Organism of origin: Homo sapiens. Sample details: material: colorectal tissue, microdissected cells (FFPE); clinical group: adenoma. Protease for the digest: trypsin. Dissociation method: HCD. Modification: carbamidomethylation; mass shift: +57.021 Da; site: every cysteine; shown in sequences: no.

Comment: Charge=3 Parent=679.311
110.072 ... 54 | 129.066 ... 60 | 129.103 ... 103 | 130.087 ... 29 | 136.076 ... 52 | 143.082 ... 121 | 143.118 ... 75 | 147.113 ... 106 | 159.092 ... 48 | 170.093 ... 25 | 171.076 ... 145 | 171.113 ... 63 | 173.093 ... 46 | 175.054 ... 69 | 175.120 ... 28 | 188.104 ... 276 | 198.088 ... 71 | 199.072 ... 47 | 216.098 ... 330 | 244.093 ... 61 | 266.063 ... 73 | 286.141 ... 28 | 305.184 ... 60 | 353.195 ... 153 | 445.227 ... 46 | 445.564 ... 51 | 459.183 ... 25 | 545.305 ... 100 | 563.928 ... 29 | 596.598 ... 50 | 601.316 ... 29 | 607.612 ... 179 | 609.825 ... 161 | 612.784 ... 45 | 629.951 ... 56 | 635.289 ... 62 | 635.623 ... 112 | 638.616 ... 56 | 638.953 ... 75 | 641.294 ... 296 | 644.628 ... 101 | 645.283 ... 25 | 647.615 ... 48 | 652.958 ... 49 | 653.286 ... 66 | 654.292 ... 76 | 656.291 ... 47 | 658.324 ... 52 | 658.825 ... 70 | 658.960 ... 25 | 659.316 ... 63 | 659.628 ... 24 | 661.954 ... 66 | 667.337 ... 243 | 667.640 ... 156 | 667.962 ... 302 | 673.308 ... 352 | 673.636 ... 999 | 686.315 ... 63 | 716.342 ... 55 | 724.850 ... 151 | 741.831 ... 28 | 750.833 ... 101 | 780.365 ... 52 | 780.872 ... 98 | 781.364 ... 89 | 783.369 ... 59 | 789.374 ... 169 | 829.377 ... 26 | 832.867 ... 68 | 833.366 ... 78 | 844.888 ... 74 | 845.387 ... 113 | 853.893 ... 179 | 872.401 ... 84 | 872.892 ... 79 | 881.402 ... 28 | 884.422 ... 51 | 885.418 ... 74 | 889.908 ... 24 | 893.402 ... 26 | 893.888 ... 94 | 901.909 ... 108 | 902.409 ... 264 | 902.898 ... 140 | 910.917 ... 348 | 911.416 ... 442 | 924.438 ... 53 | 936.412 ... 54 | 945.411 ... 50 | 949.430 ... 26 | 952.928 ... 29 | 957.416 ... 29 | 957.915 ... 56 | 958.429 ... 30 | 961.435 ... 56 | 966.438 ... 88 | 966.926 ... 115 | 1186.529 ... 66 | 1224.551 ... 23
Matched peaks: 175.120: y1, 188.104: a2, 198.088: b2-H2O, 199.072: b2-NH3, 216.098: b2, 244.093: internal NE, 353.195: y6(2+), 459.183: b4, 545.305: y9(2+), 601.316: y10-NH3(2+), 607.612: y15(3+), 609.825: y10(2+), 641.294: y16(3+), 658.324: y11-H2O(2+), 658.825: y11-NH3(2+), 667.337: y11(2+), 673.308: prec-H2O(3+), 673.636: prec-NH3(3+), 716.342: y12-NH3(2+), 724.850: y12(2+), 780.365: y13-H2O(2+), 780.872: y13-H2O(2+)+i, 789.374: y13(2+), 844.888: y14-H2O(2+), 845.387: y14-NH3(2+), 853.893: y14(2+), 901.909: y15-H2O(2+), 902.409: y15-NH3(2+), 910.917: y15(2+), 911.416: y15(2+)+i, 952.928: y16-NH3(2+), 961.435: y16(2+)
Sequence: NTNEEDDEVREAMTRAR (confident)
Mods: none
Formula: C78H130N28O34S
Calculated monoisotopic mass: 2034.9025 Da
Explained intensity: 56%
Protein: Double-strand break repair protein MRE11 (MRE11, P49959)
Location: 511-527
Order not shown by the fragments: V9-E11, A12-A16